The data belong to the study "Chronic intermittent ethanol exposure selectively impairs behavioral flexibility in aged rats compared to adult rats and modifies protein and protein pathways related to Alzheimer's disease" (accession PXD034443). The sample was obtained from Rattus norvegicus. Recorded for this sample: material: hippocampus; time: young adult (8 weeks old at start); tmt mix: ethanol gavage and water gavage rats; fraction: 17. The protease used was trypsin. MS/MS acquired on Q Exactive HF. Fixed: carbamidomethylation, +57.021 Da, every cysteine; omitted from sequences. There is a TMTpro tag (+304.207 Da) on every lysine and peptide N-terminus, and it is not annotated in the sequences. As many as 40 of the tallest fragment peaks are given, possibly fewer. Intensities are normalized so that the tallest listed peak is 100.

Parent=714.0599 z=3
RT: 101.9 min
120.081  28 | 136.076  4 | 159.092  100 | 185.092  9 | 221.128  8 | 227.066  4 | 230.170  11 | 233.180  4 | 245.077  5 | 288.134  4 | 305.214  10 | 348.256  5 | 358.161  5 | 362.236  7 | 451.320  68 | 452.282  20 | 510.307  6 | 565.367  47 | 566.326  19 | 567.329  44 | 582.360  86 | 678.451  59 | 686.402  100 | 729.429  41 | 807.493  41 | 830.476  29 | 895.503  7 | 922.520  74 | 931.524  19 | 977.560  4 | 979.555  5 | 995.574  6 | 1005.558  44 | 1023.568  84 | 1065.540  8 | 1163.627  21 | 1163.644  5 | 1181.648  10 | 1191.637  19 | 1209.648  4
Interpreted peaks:
y1 +K	451.320
y2 +M	582.360
y3 +F	729.429
y4 +T	830.476
y5 +T	931.524
b1 +F	452.282
b2 +L	565.367
b3 +L	678.451
b4 +E	807.493
b5 +D	922.520
b6 +T	1023.568
b7 +W	1209.648
b6-H2O	1005.558
b7-H2O	1191.637
a6	995.574
a7	1181.648
ED-H2O internal	227.066
ED internal	245.077
TW internal	288.134
LED internal	358.161
Imm-F	120.081
Imm-W	159.092
intact tag	305.214
Best candidate: FLLEDTWTTFMK
Assignment confidence: near certain, 99%
Precursor mass error: +0.3 ppm; Share of listed intensity explained: 75%; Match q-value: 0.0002; Stretches of unproven order: none